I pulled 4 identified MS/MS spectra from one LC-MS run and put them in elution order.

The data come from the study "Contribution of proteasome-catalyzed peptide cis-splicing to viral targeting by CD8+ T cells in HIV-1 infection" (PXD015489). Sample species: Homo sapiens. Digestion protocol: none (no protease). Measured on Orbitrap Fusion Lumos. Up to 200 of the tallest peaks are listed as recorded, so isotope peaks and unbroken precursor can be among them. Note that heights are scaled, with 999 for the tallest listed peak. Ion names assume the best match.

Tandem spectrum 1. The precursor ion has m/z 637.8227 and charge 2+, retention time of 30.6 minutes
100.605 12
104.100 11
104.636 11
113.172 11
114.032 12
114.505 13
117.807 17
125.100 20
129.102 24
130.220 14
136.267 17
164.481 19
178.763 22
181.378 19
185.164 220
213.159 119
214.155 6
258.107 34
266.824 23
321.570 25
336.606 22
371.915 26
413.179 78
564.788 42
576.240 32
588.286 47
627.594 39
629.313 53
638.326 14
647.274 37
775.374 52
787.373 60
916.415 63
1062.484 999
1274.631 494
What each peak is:
a2	185.164
b2	213.159
y2-H2O	258.107
y3	413.179
b10(2+)	564.788
y4	576.240
y10(2+)	588.286
prec-NH3(2+)	629.313
y5	647.274
y6	775.374
y9	1062.484
prec	1274.631
Top hit: VISAEKAYHEQ
Confidence in the match: 0.98
Close rivals: none found
Measured neutral mass: 1273.631 Da

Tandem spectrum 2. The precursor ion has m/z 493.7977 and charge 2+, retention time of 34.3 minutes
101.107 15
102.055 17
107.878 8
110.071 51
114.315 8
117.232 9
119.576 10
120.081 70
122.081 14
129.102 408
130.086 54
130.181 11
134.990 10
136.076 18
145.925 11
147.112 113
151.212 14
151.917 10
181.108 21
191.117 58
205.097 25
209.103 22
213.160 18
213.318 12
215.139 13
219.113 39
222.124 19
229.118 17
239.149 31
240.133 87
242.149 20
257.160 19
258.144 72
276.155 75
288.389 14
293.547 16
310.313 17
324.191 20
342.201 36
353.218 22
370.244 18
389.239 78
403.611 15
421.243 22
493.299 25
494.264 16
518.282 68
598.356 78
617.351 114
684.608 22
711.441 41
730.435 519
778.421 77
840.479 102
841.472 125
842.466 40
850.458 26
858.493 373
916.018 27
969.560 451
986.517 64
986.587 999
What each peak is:
a1	101.107
imm. E	102.055
y1-H2O	129.102
y1-NH3	130.086
y1	147.112
internal-LV	213.160
internal-VE	229.118
b2-H2O	239.149
b2-NH3	240.133
internal-QL	242.149
b2	257.160
y2-H2O	258.144
y2	276.155
internal-LVE-H2O	324.191
internal-LVE	342.201
b3-NH3	353.218
b3	370.244
y3	389.239
y4	518.282
b5	598.356
y5	617.351
b6	711.441
y6	730.435
b7	840.479
y7-NH3	841.472
y7	858.493
prec	986.587
Top hit: KQLVEIEK
Confidence in the match: 0.99
Close rivals: none found
Measured neutral mass: 985.581 Da

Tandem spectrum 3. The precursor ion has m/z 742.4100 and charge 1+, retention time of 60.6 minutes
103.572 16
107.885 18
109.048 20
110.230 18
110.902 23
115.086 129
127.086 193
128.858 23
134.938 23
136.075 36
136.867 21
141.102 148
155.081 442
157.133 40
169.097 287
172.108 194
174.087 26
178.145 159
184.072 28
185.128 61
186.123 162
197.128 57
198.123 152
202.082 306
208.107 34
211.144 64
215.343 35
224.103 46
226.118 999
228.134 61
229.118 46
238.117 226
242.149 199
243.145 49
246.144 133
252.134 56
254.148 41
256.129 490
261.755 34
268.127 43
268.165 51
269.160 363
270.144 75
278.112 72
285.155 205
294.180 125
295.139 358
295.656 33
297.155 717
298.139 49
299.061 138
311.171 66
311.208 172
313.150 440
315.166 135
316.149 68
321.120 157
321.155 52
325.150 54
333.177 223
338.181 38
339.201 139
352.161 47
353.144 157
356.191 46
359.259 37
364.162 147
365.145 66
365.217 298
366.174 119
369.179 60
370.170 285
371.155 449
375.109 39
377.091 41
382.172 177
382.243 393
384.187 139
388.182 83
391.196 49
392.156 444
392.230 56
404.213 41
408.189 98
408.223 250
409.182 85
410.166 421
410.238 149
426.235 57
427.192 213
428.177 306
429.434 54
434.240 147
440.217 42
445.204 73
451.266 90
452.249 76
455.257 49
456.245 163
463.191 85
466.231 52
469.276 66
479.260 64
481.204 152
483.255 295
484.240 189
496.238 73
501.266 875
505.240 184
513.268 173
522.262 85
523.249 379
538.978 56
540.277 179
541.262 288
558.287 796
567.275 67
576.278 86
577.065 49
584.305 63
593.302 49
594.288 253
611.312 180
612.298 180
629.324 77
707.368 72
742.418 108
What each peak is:
a2	157.133
b2	185.128
internal-AGP	226.118
y2-H2O	228.134
internal-PAS-H2O	238.117
b3	242.149
y2	246.144
internal-PAS	256.129
internal-AGPA	297.155
a4	311.208
internal-GPAS	313.150
y3-H2O	315.166
y3	333.177
b4	339.201
internal-PASN	370.170
a5	382.243
b5-H2O	392.230
y4	404.213
b5	410.238
b6-H2O	479.260
y5-H2O	483.255
y5-NH3	484.240
y5	501.266
y6-H2O	540.277
y6-NH3	541.262
y6	558.287
b7-H2O	593.302
b7-NH3	594.288
b7	611.312
y7-NH3	612.298
y7	629.324
Top hit: LAGPASNL
Confidence in the match: 0.95
Close rivals: none found
Measured neutral mass: 741.403 Da

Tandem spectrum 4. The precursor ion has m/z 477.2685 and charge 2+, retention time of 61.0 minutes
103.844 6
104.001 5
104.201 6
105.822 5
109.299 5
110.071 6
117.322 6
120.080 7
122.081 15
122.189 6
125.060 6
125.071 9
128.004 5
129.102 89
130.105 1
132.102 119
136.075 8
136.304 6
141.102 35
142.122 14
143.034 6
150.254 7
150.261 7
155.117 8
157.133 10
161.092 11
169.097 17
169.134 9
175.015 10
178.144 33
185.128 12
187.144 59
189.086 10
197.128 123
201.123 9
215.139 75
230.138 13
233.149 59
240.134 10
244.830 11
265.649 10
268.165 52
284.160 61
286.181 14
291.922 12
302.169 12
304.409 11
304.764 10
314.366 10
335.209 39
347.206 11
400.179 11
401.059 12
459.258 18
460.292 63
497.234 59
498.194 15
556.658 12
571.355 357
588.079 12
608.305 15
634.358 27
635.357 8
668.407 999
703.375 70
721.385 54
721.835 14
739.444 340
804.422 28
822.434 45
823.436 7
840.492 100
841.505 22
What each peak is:
imm. F	120.080
y1	132.102
y2-H2O	215.139
y2	233.149
b5-NH3(2+)	265.649
y3-H2O	302.169
b3	347.206
b4	460.292
b6	634.358
b6 isotope	635.357
b7-H2O	703.375
b7	721.385
b8-H2O	804.422
b8	822.434
b8 isotope	823.436
Top hit: KAFISSSTL
Confidence in the match: 0.95
Close rivals: none found
Measured neutral mass: 952.522 Da